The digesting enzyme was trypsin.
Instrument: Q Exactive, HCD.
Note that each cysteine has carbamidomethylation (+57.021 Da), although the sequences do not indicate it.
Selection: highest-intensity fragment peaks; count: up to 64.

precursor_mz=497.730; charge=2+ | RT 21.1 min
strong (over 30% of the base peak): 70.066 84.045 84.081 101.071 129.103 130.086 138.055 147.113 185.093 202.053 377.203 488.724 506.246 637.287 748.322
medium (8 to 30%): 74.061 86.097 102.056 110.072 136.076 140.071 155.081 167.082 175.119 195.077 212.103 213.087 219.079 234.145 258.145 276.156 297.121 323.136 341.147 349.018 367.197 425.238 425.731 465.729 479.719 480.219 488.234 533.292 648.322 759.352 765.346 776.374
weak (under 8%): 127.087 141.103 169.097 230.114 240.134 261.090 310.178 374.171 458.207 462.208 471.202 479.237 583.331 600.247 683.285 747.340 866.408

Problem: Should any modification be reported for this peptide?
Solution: No, none.

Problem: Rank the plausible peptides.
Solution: QTQMETEK
Reliability: firm
Close rivals: nothing close

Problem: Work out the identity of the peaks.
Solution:
* 488.724 = precursor-18(2+)
* 147.113 = y1
* 129.103 = y1-18
* 101.071 = a1
* 84.081 = immonium K-17
* 637.287 = y5
* 748.322 = y6-17
* 130.086 = y1-17
* 506.246 = y4
* 84.045 = immonium E-18
* 377.203 = y3
* 341.147 = b3-17
* 213.087 = b2-17
* 212.103 = b2-18
* 102.056 = immonium E
* 488.234 = y4-18
* 258.145 = y2-18
* 765.346 = y6
* 276.156 = y2
* 74.061 = immonium T
* 230.114 = b2
* 471.202 = b4-18
* 261.090 = int(ME)
* 374.171 = y6-18(2+)
* 747.340 = y6-18
* 600.247 = b5-18

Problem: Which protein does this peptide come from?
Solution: Presequence protease, mitochondrial (Pitrm1, Q8K411), residues 514 to 521.